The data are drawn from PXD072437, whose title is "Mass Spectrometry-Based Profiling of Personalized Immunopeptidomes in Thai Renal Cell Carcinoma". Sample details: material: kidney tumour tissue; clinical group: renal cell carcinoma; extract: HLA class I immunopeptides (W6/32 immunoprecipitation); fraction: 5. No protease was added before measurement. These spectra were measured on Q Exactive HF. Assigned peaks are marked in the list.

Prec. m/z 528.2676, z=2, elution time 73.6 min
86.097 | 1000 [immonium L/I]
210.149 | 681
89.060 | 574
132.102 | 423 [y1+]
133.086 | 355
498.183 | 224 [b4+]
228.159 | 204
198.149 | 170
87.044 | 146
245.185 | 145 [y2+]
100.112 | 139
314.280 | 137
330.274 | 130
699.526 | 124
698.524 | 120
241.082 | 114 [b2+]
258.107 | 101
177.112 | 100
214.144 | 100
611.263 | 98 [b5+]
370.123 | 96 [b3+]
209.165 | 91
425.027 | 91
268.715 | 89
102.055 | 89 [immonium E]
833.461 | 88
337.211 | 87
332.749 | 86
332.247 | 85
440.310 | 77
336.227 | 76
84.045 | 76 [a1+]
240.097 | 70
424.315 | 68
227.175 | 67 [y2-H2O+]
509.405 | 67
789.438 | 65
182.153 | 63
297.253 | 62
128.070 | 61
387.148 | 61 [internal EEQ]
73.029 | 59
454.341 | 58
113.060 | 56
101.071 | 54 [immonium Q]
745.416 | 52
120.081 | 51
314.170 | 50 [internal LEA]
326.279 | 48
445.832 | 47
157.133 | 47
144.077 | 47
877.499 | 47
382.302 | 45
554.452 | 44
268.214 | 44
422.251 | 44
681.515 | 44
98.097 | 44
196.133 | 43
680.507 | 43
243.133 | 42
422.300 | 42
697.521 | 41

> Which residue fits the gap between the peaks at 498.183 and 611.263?
The distance between the peaks is 113.080, which fits the residue mass of leucine or isoleucine (L/I), 113.084.

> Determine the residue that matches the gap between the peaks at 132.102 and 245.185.
gap=113.083; residue=leucine or isoleucine (L/I); residue mass=113.084

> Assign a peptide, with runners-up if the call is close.
[Gln->pyro-Glu]-QEEQLEAIL (confident)